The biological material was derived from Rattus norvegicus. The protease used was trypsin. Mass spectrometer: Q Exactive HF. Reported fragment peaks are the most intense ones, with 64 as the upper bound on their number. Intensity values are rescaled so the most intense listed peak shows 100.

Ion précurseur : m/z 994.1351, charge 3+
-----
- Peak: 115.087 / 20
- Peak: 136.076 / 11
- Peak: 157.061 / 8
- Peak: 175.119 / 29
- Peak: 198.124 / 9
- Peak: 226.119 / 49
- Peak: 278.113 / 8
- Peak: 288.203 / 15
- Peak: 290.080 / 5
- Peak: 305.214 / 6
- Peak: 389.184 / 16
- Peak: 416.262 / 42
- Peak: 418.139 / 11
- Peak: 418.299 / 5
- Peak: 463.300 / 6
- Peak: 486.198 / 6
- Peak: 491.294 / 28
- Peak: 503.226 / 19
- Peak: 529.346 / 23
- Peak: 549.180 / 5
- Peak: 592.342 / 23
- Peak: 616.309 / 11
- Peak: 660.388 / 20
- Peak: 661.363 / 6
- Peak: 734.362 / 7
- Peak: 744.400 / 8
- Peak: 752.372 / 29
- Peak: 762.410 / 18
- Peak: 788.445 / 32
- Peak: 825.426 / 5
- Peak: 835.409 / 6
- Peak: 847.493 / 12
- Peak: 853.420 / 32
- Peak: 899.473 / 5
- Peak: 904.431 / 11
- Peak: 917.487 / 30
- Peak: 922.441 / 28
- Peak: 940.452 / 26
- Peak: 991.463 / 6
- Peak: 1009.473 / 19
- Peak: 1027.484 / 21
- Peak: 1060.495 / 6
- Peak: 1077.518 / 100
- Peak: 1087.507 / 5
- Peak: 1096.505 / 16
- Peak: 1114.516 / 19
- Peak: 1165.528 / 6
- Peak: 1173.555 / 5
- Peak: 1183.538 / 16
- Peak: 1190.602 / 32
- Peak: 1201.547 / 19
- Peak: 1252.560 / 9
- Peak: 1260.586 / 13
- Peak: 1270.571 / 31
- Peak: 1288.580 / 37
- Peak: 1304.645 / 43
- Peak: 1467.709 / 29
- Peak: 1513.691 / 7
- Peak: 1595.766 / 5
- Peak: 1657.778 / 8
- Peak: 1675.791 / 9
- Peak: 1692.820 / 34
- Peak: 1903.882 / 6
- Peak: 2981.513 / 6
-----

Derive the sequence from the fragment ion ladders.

A precursor at m/z 994.1351 with charge 3+ means a neutral mass of 2979.383 Da.

From a start of water plus a proton (19.018), the y ions read from the C-terminal end:
y1 175.119: +156.101 = R
y2 288.203: +113.084 = L/I
y3 416.262: +128.059 = Q
y4 529.346: +113.084 = L/I
y5 660.388: +131.042 = M
y6 788.445: +128.057 = Q
y7 917.487: +129.042 = E
y8 1077.518: +160.031 = C(+57.02)
y9 1190.602: +113.084 = L/I
y10 1304.645: +114.043 = N
y11 1467.709: +163.064 = Y
y12 1595.766: +128.057 = Q
y13 1692.820: +97.054 = P
Last y ion to whole peptide (MH+): 1287.57 = unidentified residues

Reading the b ions from the N-terminus, with a proton (1.007) as the start:
b1 491.294: +490.287 = W with the terminal +304.21
b2 592.342: +101.048 = T
b3 752.372: +160.030 = C(+57.02)
b4 853.420: +101.048 = T
b5 940.452: +87.032 = S
b6 1027.484: +87.032 = S
b7 1114.516: +87.032 = S
b8 1201.547: +87.031 = S
b9 1288.580: +87.033 = S
b11 1513.691: +225.111 = a mass that would fit P + Q
b? 1903.882: +390.191 = unidentified residues

Calculated mass 2979.385 Da; matched peptide (tmtpro)-WTC(cam)TSSSSSPQYNIC(cam)EQMIQIR. These steps cannot tell L from I.

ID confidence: 99%
Fragment ions:
- imm Y, 136.076
- y1, 175.119
- internal-PQ-CO, 198.124
- internal-PQ, 226.119
- internal-YN, 278.113
- y2, 288.203
- internal-C(cam)E, 290.080
- intact tag, 305.214
- internal-PQY, 389.184
- y3, 416.262
- internal-C(cam)EQ, 418.139
- a1, 463.300
- b1, 491.294
- internal-PQYN, 503.226
- y4, 529.346
- internal-C(cam)EQM, 549.180
- b2, 592.342
- internal-PQYNI, 616.309
- y5, 660.388
- y11 2+, 734.362
- b3, 752.372
- y6, 788.445
- a4, 825.426
- b4-H2O, 835.409
- b4, 853.420
- y7-H2O, 899.473
- y7, 917.487
- b5-H2O, 922.441
- b5, 940.452
- b6-H2O, 1009.473
- b6, 1027.484
- y8-NH3, 1060.495
- y8, 1077.518
- b7-H2O, 1096.505
- b7, 1114.516
- a8, 1173.555
- b8-H2O, 1183.538
- y9, 1190.602
- b8, 1201.547
- a9, 1260.586
- b9-H2O, 1270.571
- b9, 1288.580
- y10, 1304.645
- y11, 1467.709
- b11, 1513.691
- y12, 1595.766
- y13-NH3, 1675.791
- y13, 1692.820
- b14, 1903.882